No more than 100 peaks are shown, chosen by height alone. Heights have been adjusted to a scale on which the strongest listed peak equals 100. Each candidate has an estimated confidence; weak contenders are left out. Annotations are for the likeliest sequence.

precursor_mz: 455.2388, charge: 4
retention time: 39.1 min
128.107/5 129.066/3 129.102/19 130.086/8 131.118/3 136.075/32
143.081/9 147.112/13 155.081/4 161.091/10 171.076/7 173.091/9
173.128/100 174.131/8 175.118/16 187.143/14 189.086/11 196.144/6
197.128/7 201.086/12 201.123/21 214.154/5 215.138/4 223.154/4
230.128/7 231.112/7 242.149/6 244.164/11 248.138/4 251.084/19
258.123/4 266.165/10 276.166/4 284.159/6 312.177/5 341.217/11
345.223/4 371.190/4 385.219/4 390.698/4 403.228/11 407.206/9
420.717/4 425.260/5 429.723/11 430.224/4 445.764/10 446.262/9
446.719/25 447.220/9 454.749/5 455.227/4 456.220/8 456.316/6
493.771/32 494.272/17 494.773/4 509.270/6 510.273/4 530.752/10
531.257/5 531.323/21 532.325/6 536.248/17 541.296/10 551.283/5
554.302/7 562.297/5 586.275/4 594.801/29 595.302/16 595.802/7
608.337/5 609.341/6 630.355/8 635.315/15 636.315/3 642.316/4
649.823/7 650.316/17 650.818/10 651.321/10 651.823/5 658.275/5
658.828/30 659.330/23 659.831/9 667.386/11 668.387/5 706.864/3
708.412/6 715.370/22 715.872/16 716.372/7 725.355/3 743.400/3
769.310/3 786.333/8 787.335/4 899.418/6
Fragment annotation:
| m/z | ion |
|---|---|
| 173.128 | a2 |
| 493.771 | y8^2 |
| 658.828 | y11^2 |
| 594.801 | y10^2 |
| 659.330 | y11^2 M+1 |
| 715.370 | y12^2 |
| 531.323 | y4 |
| 201.123 | b2 |
| 129.102 | y1-18 |
| 494.272 | y8^2 M+1 |
| 650.316 | y11-17^2 |
| 715.872 | y12^2 M+1 |
| 595.302 | y10^2 M+1 |
| 187.143 | internal TL-28 |
| 147.112 | y1 |
| 189.086 | internal ST |
| 650.818 | y11-17^2 M+1 |
| 651.321 | y11-17^2 M+2 |
| 266.165 | y4^2 |
| 161.091 | internal ST-28 |
| 659.831 | y11^2 M+2 |
| 130.086 | y1-17 |
| 174.131 | a2 M+1 |
| 456.220 | internal DSRP |
| 171.076 | internal ST-18 |
| 716.372 | y12^2 M+2 |
| 197.128 | internal TL-18 |
| 649.823 | y11-18^2 |
| 595.802 | y10^2 M+2 |
| 242.149 | internal LQ |
| 532.325 | y4 M+1 |
| 551.283 | y9^2 |
| 651.823 | y11-17^2 M+3 |
| 214.154 | internal LQ-28 |
| 494.773 | y8^2 M+2 |
| 430.224 | internal STLQ |
| 385.219 | internal DLR |
| 371.190 | b4-18 |
| 215.138 | internal TL |
| 706.864 | y12-17^2 |
| 743.400 | y6 |
Possible sequences:
  SLSTLQSDSRPDLRDK | very strong, 99%
Modifications: none | Elemental formula: C74H128N24O29 | Precursor mass error: -1.0 ppm | Source protein: Ecm29 proteasome adaptor and scaffold (ECPAS, A0A671YEI5) | Taxon: Sparus aurata

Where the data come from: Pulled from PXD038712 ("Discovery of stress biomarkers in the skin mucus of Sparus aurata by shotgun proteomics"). The biological source of the sample is Sparus aurata. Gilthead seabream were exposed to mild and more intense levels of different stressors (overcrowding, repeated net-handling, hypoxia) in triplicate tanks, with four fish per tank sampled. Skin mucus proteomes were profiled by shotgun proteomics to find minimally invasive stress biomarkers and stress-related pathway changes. Sample details: material: skin mucus; treatment: hypoxia. Enzyme: trypsin. Instrument of acquisition: Q Exactive.